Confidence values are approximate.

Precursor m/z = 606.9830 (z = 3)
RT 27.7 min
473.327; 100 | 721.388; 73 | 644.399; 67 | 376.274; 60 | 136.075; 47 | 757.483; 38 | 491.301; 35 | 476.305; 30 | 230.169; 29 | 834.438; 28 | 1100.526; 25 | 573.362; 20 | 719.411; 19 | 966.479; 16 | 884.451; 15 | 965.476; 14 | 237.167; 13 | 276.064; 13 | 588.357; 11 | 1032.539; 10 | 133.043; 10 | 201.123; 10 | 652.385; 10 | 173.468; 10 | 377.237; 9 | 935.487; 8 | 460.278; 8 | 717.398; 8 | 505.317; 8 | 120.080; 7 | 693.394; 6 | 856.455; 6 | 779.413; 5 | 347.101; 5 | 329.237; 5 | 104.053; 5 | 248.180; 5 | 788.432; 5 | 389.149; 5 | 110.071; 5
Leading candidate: [TMT6plex]-FVMNYTDIDDK[TMT6plex]
Chance of being right: 99%
Elemental formula: C76[13C]8H129N15[15N]2O25S
Backbone bonds with an ion: 8 of 10
Neutral mass: 1817.927 Da
Residues whose order the peaks leave open: M3-N4, I8-D9
Fragment annotation:
| m/z | ion |
|---|---|
| 376.274 | y1 |
| 491.301 | y2 |
| 719.411 | y4 |
| 834.438 | y5 |
| 935.487 | y6 |
| 377.237 | b1 |
| 476.305 | b2 |
| 721.388 | b4 |
| 884.451 | b5 |
| 1100.526 | b7 |
| 693.394 | a4 |
| 856.455 | a5 |
| 104.053 | imm. M |
| 120.080 | imm. F |
| 136.075 | imm. Y |
| 230.169 | tag ion |

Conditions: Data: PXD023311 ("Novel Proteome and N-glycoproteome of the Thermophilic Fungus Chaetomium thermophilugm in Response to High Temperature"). The sample was taken from Thermochaetoides thermophila. Conditions of this sample: strain: CGMCC 3.17990; material: mycelium; medium: CCM medium; time: 3 days growth; temperature: 30, 50 and 55 °C mixed in one TMT set; fraction: 14. Digestion of the proteins employed trypsin. Mass spectrometer Q Exactive Plus, fragmentation HCD.